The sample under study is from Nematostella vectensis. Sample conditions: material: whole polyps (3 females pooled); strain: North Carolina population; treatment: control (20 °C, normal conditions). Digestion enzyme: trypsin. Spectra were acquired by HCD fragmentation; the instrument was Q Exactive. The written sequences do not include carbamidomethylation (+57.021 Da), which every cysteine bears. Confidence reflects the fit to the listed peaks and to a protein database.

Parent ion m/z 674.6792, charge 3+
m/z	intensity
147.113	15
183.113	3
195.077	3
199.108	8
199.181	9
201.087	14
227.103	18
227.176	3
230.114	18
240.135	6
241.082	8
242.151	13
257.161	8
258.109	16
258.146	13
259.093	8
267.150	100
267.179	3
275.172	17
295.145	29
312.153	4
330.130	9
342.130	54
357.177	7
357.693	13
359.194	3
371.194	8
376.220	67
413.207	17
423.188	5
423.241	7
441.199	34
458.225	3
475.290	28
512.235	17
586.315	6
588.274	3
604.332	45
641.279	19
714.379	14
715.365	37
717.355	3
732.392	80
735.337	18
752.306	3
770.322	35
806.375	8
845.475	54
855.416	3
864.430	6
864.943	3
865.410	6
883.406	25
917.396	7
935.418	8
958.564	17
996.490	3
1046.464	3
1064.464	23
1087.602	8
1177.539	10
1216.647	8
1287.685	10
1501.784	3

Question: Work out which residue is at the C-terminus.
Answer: K, that is, lysine.

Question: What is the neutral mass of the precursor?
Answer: The m/z less the proton mass (1.00728), all multiplied by 3, is 2021.016 Da.

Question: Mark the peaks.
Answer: 147.113 = y1, 199.108 = internal PE-28, 199.181 = internal LI-28, 201.087 = internal AE, 227.103 = internal PE, 227.176 = internal LI, 230.114 = internal TQ, 241.082 = internal EE-18, 242.151 = internal IQ, 257.161 = y2-18, 258.109 = internal QE, 258.146 = y2-17, 259.093 = internal EE, 267.150 = a2, 275.172 = y2, 295.145 = b2, 330.130 = internal AEE, 342.130 = internal PED, 357.177 = internal QEV, 357.693 = y6-18^2, 359.194 = y3-17, 371.194 = internal IQE, 376.220 = y3, 423.241 = y7^2, 441.199 = internal PEDV, 458.225 = internal QEVT, 475.290 = y4, 512.235 = internal PEDVA, 604.332 = y5, 641.279 = internal PEDVAE, 714.379 = y6-18, 715.365 = y6-17, 732.392 = y6, 735.337 = b6, 806.375 = b7, 845.475 = y7, 935.418 = b8, 958.564 = y8, 1064.464 = b9, 1087.602 = y9, 1177.539 = b10, 1216.647 = y10, 1287.685 = y11, 1501.784 = y13

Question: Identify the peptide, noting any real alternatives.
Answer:
#1 FFPEDVAEELIQEVTQK: 99%